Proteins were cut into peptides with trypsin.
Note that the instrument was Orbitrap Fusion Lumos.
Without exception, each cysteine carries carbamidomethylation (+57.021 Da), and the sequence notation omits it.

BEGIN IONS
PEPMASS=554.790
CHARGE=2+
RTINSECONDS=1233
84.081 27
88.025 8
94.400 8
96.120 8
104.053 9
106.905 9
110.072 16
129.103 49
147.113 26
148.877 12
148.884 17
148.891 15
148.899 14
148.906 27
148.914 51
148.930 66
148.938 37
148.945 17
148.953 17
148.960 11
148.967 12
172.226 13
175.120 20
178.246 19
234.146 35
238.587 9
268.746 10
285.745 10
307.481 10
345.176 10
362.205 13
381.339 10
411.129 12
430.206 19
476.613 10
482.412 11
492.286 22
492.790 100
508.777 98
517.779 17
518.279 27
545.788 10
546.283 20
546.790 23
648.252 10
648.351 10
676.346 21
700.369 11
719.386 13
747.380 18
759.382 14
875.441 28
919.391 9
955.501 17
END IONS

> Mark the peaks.
  147.113 y1 +K
  234.146 y2 +S
  362.205 y3 +Q
  430.206 b4
  676.346 b6 +FV
  747.380 b7 +A
  875.441 b8 +Q
  129.103 y1-H2O
  345.176 y3-NH3
  648.351 a6
  719.386 a7
  545.788 prec-H2O 2+
  546.283 prec-NH3 2+
  84.081 immonium K-NH3

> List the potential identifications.
RTGDFVAQSK
Confidence: 99%

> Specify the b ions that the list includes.
b4, b6, b7 and b8.

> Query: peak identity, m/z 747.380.
m/z 747.380 is b7: the first 7 residues (RTGDFVA), charge 1+.